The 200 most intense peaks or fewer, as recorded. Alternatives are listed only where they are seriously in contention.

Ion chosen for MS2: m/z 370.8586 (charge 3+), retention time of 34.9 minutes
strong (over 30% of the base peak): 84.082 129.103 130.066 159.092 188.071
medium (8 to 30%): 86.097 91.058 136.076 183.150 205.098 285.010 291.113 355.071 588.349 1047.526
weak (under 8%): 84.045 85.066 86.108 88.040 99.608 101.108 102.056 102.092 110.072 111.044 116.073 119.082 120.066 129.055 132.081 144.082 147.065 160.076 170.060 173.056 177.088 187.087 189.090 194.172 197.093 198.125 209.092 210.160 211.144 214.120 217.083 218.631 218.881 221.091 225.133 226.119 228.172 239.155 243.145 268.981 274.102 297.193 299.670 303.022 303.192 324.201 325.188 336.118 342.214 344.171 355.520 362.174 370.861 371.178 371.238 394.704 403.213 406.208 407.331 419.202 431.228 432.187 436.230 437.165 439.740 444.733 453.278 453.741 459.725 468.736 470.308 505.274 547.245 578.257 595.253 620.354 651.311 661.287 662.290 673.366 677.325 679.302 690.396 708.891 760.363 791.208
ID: KVNKYGDTW (firm, 99%)
Mods: none | Chemical formula: C51H75N13O15 | Monoisotopic mass: 1109.5506 Da | Error: +3.1 ppm | Matched intensity: 34% | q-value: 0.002 | From protein: OCIA domain-containing protein 1 (OCIAD1, Q9NX40) | Residues: 235-243 | Protein's organism: Homo sapiens | Order not shown by the fragments: K1-V2, Y5-G6
Matched peaks: imm(K-NH3) 84.082, imm(D) 88.040, a1 101.108, imm(Y) 136.076, imm(W) 159.092, y1-H2O 187.087, y1 205.098, b2-H2O 210.160, b2-NH3 211.144, b2 228.172, b3-H2O 324.201, b3-NH3 325.188, b3 342.214, precursor+++ 370.861, b7-NH3++ 394.704, b7++ 403.213, b8-H2O++ 444.733, b4-NH3 453.278, b8++ 453.741, b4 470.308, b6-NH3 673.366, b6 690.396

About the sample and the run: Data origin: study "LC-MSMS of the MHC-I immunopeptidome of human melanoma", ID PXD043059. Sample organism: Homo sapiens. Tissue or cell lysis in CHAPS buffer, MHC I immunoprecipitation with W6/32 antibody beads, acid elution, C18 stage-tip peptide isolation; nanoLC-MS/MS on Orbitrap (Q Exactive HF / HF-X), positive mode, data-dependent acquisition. The sample: extract: MHC class I immunoprecipitated peptides. Data were acquired on peptides that had not been treated with a protease.